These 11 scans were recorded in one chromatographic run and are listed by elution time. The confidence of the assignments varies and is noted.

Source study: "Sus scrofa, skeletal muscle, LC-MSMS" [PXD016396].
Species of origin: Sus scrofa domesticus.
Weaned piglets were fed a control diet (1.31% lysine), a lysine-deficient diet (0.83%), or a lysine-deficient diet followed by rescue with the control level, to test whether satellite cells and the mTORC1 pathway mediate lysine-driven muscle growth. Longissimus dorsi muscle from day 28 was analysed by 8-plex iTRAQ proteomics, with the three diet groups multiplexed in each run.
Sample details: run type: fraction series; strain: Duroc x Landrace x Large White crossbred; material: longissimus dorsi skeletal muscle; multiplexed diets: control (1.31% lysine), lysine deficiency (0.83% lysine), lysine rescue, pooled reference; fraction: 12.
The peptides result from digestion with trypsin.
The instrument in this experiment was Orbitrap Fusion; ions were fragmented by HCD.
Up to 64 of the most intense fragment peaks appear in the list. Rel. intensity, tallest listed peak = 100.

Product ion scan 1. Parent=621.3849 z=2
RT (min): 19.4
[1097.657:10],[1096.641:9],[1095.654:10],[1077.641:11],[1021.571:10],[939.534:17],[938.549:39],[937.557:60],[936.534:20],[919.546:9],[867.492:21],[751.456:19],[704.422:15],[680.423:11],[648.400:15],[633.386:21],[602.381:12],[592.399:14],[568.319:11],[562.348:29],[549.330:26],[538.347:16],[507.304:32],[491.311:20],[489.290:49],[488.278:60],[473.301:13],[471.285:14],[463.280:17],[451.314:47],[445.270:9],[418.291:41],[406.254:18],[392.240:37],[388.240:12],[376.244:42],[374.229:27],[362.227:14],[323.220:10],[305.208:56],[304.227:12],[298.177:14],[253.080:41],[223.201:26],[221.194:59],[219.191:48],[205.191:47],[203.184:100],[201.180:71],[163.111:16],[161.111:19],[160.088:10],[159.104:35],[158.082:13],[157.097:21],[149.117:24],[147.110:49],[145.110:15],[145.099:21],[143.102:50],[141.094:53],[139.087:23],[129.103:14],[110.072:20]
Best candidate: [iTRAQ8plex]-SVAAASK[iTRAQ8plex]
Confidence: moderate, 75%
Precursor neutral mass: 1240.755 Da
Annotation: b_1 392.240, y_1 451.314, b_2-H2O 473.301, b_2 491.311, y_2 538.347, b_3 562.348, b_4 633.386, y_4 680.423, b_5 704.422, y_5 751.456

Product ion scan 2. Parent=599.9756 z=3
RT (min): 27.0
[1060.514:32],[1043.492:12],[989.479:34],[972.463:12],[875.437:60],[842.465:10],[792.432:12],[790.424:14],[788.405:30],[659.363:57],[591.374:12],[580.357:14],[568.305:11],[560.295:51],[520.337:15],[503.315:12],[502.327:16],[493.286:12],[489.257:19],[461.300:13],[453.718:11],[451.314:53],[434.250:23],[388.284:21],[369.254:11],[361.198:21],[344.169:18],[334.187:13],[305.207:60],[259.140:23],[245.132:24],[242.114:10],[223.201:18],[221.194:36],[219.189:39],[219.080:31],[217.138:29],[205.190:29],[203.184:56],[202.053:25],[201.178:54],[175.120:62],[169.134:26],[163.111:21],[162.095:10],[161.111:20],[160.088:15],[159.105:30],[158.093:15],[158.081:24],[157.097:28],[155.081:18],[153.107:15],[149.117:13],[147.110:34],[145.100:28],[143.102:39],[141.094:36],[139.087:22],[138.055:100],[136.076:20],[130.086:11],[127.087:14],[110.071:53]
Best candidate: AM[Oxidation]SK[iTRAQ8plex]ANSEVAQWR
Confidence: very high, 99%
Modified residues: oxidation on M2 and an iTRAQ 8-plex tag on K4
Calculated mass: 1796.9146 Da
Precursor neutral mass: 1796.905 Da
Order not fixed by the main ion series: A1-M2, S3-K4
Annotation: b_2-CH4SO 155.081, y_1-NH3 158.093, y_1 175.120, b_2 219.080, b_3-CH4SO 242.114, y_3++ 245.132, y_2-NH3 344.169, y_2 361.198, y_3 489.257, y_4 560.295, int SK[iTRAQ8plex]A 591.374, y_5 659.363, y_6 788.405, y_11++ 790.424, y_7 875.437, y_8 989.479, y_9-NH3 1043.492, y_9 1060.514

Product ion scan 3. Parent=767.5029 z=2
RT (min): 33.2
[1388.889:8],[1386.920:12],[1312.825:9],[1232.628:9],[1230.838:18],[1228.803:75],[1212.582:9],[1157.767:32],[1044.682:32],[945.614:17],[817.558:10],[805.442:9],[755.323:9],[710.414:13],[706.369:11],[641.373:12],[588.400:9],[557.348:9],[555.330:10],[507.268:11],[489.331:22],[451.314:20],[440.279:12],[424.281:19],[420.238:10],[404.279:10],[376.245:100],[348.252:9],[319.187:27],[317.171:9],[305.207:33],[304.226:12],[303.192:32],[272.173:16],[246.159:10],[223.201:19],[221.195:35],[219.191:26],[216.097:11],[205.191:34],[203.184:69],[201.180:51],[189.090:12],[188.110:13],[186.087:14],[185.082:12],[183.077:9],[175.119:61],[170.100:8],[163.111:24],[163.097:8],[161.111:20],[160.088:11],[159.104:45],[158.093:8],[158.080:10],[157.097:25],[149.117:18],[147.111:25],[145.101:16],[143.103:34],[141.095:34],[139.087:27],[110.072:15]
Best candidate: [iTRAQ8plex]-AIVQLK[iTRAQ8plex]PR picked at isotope +1
Confidence: very high, 99%
Modified residues: an iTRAQ 8-plex tag on the N-terminus and an iTRAQ 8-plex tag on K6
Calculated mass: 1532.0024 Da
Precursor neutral mass: 1532.991 Da (M+1 peak)
Order not fixed by the main ion series: L5-K6
Annotation: y_1-NH3 158.093, y_1 175.119, y_2 272.173, a_1 348.252, b_1 376.245, b_2 489.331, b_3 588.400, y_4 817.558, y_5 945.614, y_6 1044.682, y_7 1157.767

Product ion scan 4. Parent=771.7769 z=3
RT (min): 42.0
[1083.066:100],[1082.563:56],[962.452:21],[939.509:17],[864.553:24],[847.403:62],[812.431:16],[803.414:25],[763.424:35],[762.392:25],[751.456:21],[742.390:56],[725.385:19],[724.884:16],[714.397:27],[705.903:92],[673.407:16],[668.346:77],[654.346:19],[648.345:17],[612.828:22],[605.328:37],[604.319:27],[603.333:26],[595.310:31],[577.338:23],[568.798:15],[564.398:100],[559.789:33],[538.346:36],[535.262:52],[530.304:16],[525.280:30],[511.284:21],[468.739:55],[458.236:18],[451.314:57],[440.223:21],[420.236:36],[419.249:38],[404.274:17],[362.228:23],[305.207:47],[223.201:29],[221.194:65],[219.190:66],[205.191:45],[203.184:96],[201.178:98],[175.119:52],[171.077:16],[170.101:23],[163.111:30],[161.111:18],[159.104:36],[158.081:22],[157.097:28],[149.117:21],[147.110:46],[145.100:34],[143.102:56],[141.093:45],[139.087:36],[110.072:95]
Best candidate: [iTRAQ8plex]-NWHHGLSAQILNVK[iTRAQ8plex]S picked at isotope +1
Confidence: very high, 99%
Modified residues: an iTRAQ 8-plex tag on the N-terminus and an iTRAQ 8-plex tag on K14
Calculated mass: 2311.3011 Da
Precursor neutral mass: 2312.309 Da (M+1 peak)
Order not fixed by the main ion series: N12-V13, K14-S15
Annotation: imm. H 110.072, b_1 419.249, b_4++ 440.223, b_5++ 468.739, b_6++ 525.280, y_2 538.346, b_7-H2O++ 559.789, b_7++ 568.798, a_2 577.338, b_8-H2O++ 595.310, b_8++ 604.319, b_2 605.328, b_9++ 668.346, a_3 714.397, b_10++ 724.884, b_10++ isotope 725.385, b_3 742.390, y_4 751.456, y_5 864.553

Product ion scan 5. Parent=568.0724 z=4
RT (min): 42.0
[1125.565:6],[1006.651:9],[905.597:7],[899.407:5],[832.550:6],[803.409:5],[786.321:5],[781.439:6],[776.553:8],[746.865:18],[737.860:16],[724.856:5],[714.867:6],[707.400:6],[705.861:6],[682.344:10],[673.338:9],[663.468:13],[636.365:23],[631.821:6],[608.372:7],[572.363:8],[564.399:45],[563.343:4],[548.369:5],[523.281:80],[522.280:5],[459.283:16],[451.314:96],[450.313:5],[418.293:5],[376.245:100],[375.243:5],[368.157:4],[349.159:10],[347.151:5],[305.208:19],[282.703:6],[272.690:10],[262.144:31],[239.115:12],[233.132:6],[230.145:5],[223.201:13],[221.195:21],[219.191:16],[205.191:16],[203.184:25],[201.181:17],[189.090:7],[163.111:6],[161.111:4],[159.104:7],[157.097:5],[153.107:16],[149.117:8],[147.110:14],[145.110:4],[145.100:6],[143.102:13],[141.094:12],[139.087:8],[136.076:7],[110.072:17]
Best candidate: [iTRAQ8plex]-AM[Oxidation]IATSETHTELVIK[iTRAQ8plex] picked at isotope +1
Confidence: very high, 99%
Modified residues: an iTRAQ 8-plex tag on the N-terminus, oxidation on M2 and an iTRAQ 8-plex tag on K15
Calculated mass: 2267.2656 Da
Precursor neutral mass: 2268.260 Da (M+1 peak)
Order not fixed by the main ion series: T5-T8
Annotation: imm. H 110.072, int TH 239.115, y_2++ 282.703, int ETH 368.157, b_1 376.245, y_1 451.314, b_2-CH4SO 459.283, b_2 523.281, y_7-H2O++ 563.343, y_2 564.399, y_7++ 572.363, a_3 608.372, b_9++ 631.821, b_3 636.365, y_3 663.468, b_10-H2O++ 673.338, b_10++ 682.344, b_4 707.400, b_11-H2O++ 737.860, b_11++ 746.865, y_4 776.553, y_11++ 781.439, b_12++ 803.409, y_5 905.597, y_6 1006.651, b_8 1125.565

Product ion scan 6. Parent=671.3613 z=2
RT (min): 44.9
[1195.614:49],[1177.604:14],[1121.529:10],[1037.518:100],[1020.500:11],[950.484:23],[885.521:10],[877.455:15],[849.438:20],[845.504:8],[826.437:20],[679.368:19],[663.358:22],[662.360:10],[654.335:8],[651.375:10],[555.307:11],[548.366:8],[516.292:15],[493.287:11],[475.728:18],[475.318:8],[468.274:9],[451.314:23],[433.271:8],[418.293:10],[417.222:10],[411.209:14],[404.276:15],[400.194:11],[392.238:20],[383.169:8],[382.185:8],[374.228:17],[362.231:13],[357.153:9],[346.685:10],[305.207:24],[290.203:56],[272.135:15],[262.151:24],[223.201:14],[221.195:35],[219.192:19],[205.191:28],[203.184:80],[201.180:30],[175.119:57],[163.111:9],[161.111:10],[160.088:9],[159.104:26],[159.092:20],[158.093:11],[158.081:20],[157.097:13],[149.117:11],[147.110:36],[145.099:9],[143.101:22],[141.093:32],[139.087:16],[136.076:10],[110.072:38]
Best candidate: [iTRAQ8plex]-STWFVQNR
Confidence: very high, 99%
Modified residues: an iTRAQ 8-plex tag on the N-terminus
Calculated mass: 1340.7144 Da
Species: Sus scrofa
Precursor neutral mass: 1340.708 Da
Order not fixed by the main ion series: Q6-N7
Annotation: y_1-NH3 158.093, imm. W 159.092, y_1 175.119, y_2-NH3 272.135, b_1 392.238, y_3-NH3 400.194, y_3 417.222, b_2 493.287, y_4 516.292, a_3 651.375, prec-H2O++ 662.360, y_5 663.358, b_3 679.368, b_4 826.437, y_6 849.438, y_7 950.484

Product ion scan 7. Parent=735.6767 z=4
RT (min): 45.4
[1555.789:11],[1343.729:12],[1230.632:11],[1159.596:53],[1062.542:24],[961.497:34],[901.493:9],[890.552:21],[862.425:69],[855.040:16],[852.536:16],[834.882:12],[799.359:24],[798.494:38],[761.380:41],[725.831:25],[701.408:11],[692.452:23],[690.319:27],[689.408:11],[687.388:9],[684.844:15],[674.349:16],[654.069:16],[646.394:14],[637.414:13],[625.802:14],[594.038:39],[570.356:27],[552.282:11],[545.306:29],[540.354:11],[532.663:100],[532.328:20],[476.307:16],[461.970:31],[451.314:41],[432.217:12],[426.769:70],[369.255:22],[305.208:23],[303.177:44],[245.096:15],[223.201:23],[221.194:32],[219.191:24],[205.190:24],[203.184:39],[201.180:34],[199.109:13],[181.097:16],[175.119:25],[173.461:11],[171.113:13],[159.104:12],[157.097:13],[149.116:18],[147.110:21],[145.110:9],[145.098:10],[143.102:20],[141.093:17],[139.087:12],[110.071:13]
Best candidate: [iTRAQ8plex]-K[iTRAQ8plex]DVK[iTRAQ8plex]PDLAPTVTSELEQR picked at isotope +1
Confidence: very high, 99%
Modified residues: an iTRAQ 8-plex tag on the N-terminus, an iTRAQ 8-plex tag on K1 and an iTRAQ 8-plex tag on K4
Calculated mass: 2937.6903 Da
Precursor neutral mass: 2938.678 Da (M+1 peak)
Order not fixed by the main ion series: P5-D6
Annotation: int PT-CO 171.113, y_1 175.119, int PT-H2O 181.097, int PT 199.109, y_2 303.177, b_1++ 369.255, b_2++ 426.769, y_3 432.217, b_4+++ 461.970, b_3++ 476.307, b_6+++ 532.663, y_4 545.306, b_7+++ 570.356, b_8+++ 594.038, y_5 674.349, b_4++ 692.452, y_6 761.380, b_6++ 798.494, b_2 852.536, b_7++ 855.040, y_7 862.425, b_8++ 890.552, y_8 961.497, y_9 1062.542, y_10 1159.596, y_11 1230.632, y_12 1343.729, y_14 1555.789

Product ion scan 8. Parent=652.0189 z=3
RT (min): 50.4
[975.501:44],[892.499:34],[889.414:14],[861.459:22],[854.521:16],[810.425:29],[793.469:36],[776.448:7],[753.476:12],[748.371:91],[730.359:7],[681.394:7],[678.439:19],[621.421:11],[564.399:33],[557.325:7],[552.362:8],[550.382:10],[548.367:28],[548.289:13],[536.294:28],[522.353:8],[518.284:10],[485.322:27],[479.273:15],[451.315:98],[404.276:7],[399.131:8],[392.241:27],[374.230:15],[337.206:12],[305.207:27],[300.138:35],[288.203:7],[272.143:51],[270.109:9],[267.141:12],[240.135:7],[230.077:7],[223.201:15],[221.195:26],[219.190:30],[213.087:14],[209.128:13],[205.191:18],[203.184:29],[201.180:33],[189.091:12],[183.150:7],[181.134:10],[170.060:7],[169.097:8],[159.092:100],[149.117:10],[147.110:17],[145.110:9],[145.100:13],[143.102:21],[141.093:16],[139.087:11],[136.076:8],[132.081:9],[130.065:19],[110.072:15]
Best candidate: [iTRAQ8plex]-SSGPDLNWN[Deamidated]NLK[iTRAQ8plex]
Confidence: high, 85%
Modified residues: an iTRAQ 8-plex tag on the N-terminus, deamidation on N9 and an iTRAQ 8-plex tag on K12
Calculated mass: 1953.0417 Da
Precursor neutral mass: 1953.035 Da
Order not fixed by the main ion series: P4-D5
Annotation: imm. W 159.092, int PD 213.087, int N[Deamidated]N 230.077, int GPD 270.109, intact tag 305.207, b_1 392.241, y_1 451.315, b_2 479.273, b_3-H2O 518.284, b_3 536.294, y_2 564.399, y_3 678.439, b_5-H2O 730.359, b_5 748.371, y_4 793.469, b_6 861.459, b_7 975.501

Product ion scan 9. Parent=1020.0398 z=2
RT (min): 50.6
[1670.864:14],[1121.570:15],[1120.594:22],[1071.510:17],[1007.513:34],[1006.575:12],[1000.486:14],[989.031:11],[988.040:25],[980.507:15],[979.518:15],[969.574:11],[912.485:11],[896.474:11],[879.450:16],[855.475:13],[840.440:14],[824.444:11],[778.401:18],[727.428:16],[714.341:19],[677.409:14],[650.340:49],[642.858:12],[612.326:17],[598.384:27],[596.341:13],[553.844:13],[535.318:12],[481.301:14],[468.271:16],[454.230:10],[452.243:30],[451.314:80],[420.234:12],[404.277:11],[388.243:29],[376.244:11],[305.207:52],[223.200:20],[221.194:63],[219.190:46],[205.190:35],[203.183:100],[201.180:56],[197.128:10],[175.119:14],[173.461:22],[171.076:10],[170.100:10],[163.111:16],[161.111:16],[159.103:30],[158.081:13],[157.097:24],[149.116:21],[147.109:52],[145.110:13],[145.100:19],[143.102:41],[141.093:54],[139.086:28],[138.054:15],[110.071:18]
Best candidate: [iTRAQ8plex]-M[Oxidation]FDQTQIQEFK[iTRAQ8plex]
Confidence: high, 85%
Modified residues: an iTRAQ 8-plex tag on the N-terminus, oxidation on M1 and an iTRAQ 8-plex tag on K11
Calculated mass: 2038.0655 Da
Precursor neutral mass: 2038.065 Da
Order not fixed by the main ion series: F2-D3, Q4-Q6
Annotation: y_1 451.314, b_1 452.243, b_2-CH4SO 535.318, y_2 598.384, b_3-CH4SO 650.340, b_3 714.341, y_3 727.428, b_4-CH4SO 778.401, y_4 855.475, b_5-CH4SO 879.450, prec-CH4SO++ 988.040, b_6-CH4SO 1007.513, b_6 1071.510, b_7-CH4SO 1120.594

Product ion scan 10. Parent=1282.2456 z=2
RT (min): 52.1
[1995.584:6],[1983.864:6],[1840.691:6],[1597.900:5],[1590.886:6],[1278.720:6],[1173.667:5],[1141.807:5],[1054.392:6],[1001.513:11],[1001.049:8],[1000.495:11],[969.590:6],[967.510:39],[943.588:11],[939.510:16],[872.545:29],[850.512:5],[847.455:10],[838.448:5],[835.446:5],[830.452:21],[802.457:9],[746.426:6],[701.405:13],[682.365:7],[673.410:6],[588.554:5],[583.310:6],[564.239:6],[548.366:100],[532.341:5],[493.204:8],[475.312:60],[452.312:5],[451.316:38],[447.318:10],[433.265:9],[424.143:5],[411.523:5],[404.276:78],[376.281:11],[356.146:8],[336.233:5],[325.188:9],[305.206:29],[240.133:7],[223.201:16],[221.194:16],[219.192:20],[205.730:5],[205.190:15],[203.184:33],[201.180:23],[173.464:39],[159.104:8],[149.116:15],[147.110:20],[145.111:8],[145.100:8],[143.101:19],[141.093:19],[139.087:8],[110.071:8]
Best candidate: [iTRAQ8plex]-VAPEEHPVLLTEAPLNPK[iTRAQ8plex] picked at isotope +1
Confidence: high, 90%
Modified residues: an iTRAQ 8-plex tag on the N-terminus and an iTRAQ 8-plex tag on K18
Calculated mass: 2561.4678 Da
Precursor neutral mass: 2562.477 Da (M+1 peak)
Order not fixed by the main ion series: P3-E4, P7-L10, T11-E12, P14-N16
Annotation: imm. H 110.071, a_1 376.281, b_1 404.276, a_2 447.318, y_1 451.316, b_2 475.312, y_2 548.366, a_4 673.410, b_4 701.405, a_5 802.457, b_5 830.452, y_5 872.545, a_6 939.510, y_6 943.588, b_6 967.510, y_8 1173.667

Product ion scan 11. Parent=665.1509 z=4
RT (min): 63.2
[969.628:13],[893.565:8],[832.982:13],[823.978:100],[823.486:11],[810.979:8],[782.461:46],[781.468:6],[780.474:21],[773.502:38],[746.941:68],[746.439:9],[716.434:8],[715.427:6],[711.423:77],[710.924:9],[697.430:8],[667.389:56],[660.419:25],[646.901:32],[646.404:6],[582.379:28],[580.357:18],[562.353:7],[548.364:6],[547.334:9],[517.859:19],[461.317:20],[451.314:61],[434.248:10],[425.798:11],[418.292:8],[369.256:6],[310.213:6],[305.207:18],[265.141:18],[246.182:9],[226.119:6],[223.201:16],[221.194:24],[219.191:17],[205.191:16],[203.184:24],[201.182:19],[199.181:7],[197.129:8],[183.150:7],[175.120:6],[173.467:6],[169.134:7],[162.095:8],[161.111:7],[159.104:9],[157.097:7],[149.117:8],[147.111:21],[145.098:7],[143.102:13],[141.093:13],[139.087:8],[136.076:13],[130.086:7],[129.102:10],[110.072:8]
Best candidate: [iTRAQ8plex]-K[iTRAQ8plex]LALEEEAATVLISEK[iTRAQ8plex] picked at isotope +1
Confidence: very high, 99%
Modified residues: an iTRAQ 8-plex tag on the N-terminus, an iTRAQ 8-plex tag on K1 and an iTRAQ 8-plex tag on K16
Calculated mass: 2655.5827 Da
Precursor neutral mass: 2656.574 Da (M+1 peak)
Order not fixed by the main ion series: none
Annotation: b_1++ 369.256, b_2++ 425.798, y_1 451.314, b_3++ 461.317, b_4++ 517.859, y_7++ 547.334, y_2-H2O 562.353, y_2 580.357, b_5++ 582.379, b_6++ 646.901, y_3 667.389, b_7++ 711.423, b_8++ 746.941, y_4 780.474, b_9++ 782.461, b_10-H2O++ 823.978, b_10++ 832.982, y_5 893.565